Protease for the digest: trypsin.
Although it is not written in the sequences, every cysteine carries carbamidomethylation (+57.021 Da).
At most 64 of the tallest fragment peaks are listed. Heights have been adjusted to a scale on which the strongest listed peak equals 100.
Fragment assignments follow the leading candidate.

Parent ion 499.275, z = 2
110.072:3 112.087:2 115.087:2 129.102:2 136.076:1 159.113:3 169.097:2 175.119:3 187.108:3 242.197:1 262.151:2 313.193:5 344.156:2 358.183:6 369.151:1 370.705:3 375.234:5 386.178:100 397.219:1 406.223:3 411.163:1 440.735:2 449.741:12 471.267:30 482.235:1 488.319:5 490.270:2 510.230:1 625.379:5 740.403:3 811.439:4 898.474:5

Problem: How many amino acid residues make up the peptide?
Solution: Its length is 9 residues.

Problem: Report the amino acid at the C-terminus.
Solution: Arginine, symbol R.

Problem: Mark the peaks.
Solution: 175.119 = y1 +R; 262.151 = y2 +S; 375.234 = y3 +L; 488.319 = y4 +I; 625.379 = y5 +H; 313.193 = y5²⁺; 740.403 = y6 +D; 370.705 = y6²⁺; 811.439 = y7 +A; 406.223 = y7²⁺; 898.474 = y8 +S; 449.741 = y8²⁺; 187.108 = b2 +VS; 510.230 = b5 +ADH; 397.219 = y7-H2O²⁺; 440.735 = y8-H2O²⁺; 169.097 = b2-H2O; 159.113 = a2; 482.235 = a5; 490.270 = precursor-H2O²⁺; 411.163 = internal SADH; 110.072 = immonium H; 112.087 = immonium R-NH3

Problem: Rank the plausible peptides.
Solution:
  VSADHILSR, probability 99%

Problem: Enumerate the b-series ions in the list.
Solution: b2 and b5.

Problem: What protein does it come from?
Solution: 2-acylglycerol O-acyltransferase 2 (Mogat2, Q80W94), residues 166 to 174.

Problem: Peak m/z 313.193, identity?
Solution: The ion y5²⁺ accounts for m/z 313.193: the last 5 residues (HILSR), charge 2+.